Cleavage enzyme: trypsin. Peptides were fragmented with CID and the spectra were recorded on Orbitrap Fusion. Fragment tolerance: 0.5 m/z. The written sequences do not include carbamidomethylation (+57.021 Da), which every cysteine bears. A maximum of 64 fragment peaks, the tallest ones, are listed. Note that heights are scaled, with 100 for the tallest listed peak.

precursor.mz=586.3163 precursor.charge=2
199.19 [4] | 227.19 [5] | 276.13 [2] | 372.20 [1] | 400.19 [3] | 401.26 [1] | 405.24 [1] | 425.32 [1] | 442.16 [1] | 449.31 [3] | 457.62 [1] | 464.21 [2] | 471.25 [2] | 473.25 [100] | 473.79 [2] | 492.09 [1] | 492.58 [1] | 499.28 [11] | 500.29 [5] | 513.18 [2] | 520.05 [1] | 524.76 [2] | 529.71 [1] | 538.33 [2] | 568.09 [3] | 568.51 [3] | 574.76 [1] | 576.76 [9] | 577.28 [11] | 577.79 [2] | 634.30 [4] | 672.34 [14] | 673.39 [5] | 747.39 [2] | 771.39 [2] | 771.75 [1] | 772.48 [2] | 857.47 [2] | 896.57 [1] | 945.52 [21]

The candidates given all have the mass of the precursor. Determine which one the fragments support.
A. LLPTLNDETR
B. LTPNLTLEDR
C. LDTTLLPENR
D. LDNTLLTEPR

Choose A, LLPTLNDETR. b and y ions matched in the spectrum: 12 for A, 1 for B, 1 for C and 3 for D.

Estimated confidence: high
Marked peaks:
y8^2+	473.25
y8	945.52
precursor-18^2+	577.28
b2	227.19
a2	199.19
y5	634.30
y2	276.13
b5	538.33
y3	405.24